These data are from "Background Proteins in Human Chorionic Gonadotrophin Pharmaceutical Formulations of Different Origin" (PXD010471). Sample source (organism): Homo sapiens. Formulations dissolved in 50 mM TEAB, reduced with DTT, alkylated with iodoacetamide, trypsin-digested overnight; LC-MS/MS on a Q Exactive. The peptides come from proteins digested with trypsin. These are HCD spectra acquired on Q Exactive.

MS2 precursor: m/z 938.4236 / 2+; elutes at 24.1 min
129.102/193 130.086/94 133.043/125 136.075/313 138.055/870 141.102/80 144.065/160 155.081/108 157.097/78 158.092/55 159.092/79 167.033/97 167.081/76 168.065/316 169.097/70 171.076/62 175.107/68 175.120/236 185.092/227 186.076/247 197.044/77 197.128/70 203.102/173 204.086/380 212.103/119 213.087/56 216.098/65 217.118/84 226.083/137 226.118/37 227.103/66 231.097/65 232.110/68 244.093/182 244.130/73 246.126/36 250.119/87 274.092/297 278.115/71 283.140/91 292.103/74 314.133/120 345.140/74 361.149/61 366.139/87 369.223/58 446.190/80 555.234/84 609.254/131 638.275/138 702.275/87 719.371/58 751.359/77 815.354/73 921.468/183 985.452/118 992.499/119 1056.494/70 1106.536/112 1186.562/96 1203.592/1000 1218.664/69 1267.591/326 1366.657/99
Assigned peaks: y11-64 (1203.592) | y11 (1267.591) | imm Y (136.075) | y1 (175.120) | b2-18 (185.092) | b2 (203.102) | y5-64 (638.275) | b5 (609.254) | b3-18 (314.133) | y9-64 (992.499) | y8 (985.452) | y10-64 (1106.536) | y12-64 (1366.657) | int PNA (283.140) | y5 (702.275) | y4 (555.234) | b4 (446.190) | y6-64 (751.359) | int TEN (345.140) | y6 (815.354) | y9 (1056.494) | a2 (175.107) | y1-17 (158.092)
Match: TTENYPNAGLIM[+15.9949]NYCR
Reliability: 99%
Modifications: oxidation on M12
Calculated monoisotopic mass: 1874.8291 Da
Precursor mass error: +1.9 ppm
Explained intensity: 42%
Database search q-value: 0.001
Source protein: Apolipoprotein(a) (LPA, P08519)
Position in protein: 63-78
Protein's organism: Homo sapiens
Observed mass: 1874.833 Da
Order not shown by the fragments: E3-N4, P6-N7, G9-L10, N13-C15